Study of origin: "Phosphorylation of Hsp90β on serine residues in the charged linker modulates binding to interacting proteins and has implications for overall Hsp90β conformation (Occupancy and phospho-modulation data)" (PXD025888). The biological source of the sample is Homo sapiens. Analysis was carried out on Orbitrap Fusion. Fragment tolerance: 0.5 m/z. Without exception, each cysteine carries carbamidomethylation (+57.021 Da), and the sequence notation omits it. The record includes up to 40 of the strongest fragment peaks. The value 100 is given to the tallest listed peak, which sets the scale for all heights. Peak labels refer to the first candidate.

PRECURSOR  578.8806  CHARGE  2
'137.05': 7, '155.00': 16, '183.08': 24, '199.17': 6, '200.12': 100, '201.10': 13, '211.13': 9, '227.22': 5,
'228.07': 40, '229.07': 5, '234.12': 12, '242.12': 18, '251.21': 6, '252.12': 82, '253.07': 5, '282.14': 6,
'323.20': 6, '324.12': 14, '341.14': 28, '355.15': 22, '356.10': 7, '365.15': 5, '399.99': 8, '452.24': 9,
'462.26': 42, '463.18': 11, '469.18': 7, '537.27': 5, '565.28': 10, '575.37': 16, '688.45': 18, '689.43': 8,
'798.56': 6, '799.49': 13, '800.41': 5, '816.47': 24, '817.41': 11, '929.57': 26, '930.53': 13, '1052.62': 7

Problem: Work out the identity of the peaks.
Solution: 155.00 = y(1) +K(+8), 252.12 = y(2) +P, 365.15 = y(3) +I, 462.26 = y(4) +P, 575.37 = y(5) +L, 688.45 = y(6) +L, 816.47 = y(7) +Q, 929.57 = y(8) +L, 228.07 = b(2) +NL, 341.14 = b(3) +L, 469.18 = b(4) +Q, 137.05 = y(1)-18, 234.12 = y(2)-18, 798.56 = y(7)-18, 799.49 = y(7)-17, 211.13 = b(2)-17, 323.20 = b(3)-18, 324.12 = b(3)-17, 452.24 = b(4)-17, 565.28 = b(5)-17, 200.12 = a(2), 463.18 = y(4) iso1, 689.43 = y(6) iso1, 800.41 = y(7)-17 iso1, 817.41 = y(7) iso1, 930.53 = y(8) iso1

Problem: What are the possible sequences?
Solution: NLLQLLPIPK(+8)
Estimated confidence: confident, 99%
Also possible: none

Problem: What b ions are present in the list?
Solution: b2, b3 and b4.

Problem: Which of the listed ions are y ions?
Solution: y1, y2, y3, y4, y5, y6, y7 and y8.